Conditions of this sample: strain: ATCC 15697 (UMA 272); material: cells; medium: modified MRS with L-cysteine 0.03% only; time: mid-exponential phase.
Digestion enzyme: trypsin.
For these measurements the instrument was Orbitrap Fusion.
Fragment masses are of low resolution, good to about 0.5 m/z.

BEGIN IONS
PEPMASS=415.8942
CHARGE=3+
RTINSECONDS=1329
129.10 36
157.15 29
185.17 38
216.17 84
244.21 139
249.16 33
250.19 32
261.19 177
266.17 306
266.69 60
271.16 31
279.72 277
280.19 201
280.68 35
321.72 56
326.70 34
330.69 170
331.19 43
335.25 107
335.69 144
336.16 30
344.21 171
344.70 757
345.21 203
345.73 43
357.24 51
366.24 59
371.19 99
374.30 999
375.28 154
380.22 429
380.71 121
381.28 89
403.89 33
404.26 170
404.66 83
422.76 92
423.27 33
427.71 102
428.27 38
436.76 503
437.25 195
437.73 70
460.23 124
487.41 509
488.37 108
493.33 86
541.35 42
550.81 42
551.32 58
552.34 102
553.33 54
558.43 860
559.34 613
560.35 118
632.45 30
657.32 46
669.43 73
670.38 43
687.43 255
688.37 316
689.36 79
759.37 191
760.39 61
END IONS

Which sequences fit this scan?
SKEDVEALINK, probability 99%

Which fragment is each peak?
- 129.10: y1-H2O
- 216.17: b2
- 244.21: y4++ or y2-NH3
- 261.19: y2
- 279.72: y5++
- 335.25: y6-H2O++
- 344.21: y6++
- 345.21: b3
- 357.24: y3-NH3
- 371.19: b7-H2O++
- 374.30: y3
- 375.28: y3 M+1
- 380.22: b7++
- 427.71: b8-H2O++
- 436.76: b8++
- 460.23: b4
- 487.41: y4
- 488.37: y4 M+1
- 493.33: b9++
- 558.43: y5
- 669.43: y6-H2O
- 687.43: y6
- 688.37: b6
- 689.36: b6 M+1
- 759.37: b7
- 760.39: b7 M+1

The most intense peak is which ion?
m/z 374.30 is due to y3, that is, the last 3 residues (INK), charge 1+.

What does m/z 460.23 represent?
Ion: b4. m/z: 460.23. Corresponds to the first 4 residues (SKED), charge 1+.